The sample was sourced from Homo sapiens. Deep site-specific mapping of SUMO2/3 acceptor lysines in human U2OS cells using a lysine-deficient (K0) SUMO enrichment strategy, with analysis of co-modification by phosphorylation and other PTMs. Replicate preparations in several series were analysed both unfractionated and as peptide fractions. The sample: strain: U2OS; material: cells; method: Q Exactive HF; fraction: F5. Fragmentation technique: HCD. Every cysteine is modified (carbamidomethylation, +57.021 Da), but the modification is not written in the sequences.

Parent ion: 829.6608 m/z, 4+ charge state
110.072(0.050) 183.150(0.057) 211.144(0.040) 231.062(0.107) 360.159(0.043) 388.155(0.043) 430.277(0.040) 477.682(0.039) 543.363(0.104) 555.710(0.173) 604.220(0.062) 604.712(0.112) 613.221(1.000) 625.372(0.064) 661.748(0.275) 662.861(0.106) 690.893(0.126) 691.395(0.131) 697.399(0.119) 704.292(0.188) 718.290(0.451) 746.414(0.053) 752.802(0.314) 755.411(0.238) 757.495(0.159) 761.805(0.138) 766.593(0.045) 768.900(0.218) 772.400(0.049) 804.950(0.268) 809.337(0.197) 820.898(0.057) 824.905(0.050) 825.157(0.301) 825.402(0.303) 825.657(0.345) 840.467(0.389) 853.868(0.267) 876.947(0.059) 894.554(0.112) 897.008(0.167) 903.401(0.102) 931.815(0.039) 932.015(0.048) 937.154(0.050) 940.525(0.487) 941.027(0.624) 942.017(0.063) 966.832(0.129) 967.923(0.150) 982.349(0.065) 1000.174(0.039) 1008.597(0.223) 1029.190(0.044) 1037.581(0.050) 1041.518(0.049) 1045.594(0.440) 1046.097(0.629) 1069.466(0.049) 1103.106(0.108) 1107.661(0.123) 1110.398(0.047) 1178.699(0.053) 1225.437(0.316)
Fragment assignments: 430.277 is y4, 543.363 is y5, 757.495 is y7, 894.554 is y8, 1008.597 is y9, 1107.661 is y10, 1178.699 is y11, 625.372 is y12^2, 690.893 is y13^2, 755.411 is y14^2, 804.950 is y15^2, 840.467 is y16^2, 897.008 is y17^2, 940.525 is y18^2, 1045.594 is y20^2, 697.399 is y20^3, 1103.106 is y21^2, 937.154 is y26^3, 231.062 is b2, 982.349 is b9, 555.710 is b10^2, 1225.437 is b11, 613.221 is b11^2, 661.748 is b12^2, 718.290 is b13^2, 761.805 is b14^2, 853.868 is b16^2, 903.401 is b17^2, 967.923 is b18^2, 746.414 is y14-18^2, 932.015 is y18-17^2, 604.220 is b11-18^2, 604.712 is b11-17^2, 752.802 is b14-18^2, 809.337 is b15-18^2, 824.905 is prec-18^4, 825.157 is prec-17^4, 183.150 is internal-PI-28, 211.144 is internal-PI, 360.159 is internal-VEM, 110.072 is imm H, 691.395 is y13^2 isotope, 825.402 is prec-17^4 isotope, 825.657 is prec-17^4 2nd isotope, 941.027 is y18^2 isotope, 1046.097 is y20^2 isotope
Ranking:
  DDSTSHSDHQDPISLAVEMAAVNHTILALAR via the M+1 peak, 0.90
Formula: C139H224N42O50S
Calculated mass: 3313.5997 Da
Bonds covered: 20 of 30
Protein match: Homeobox-containing protein 1 (HMBOX1, Q6NT76)
Order taken from the database: S3-S5, H6-H9, T25-I26, A28-R31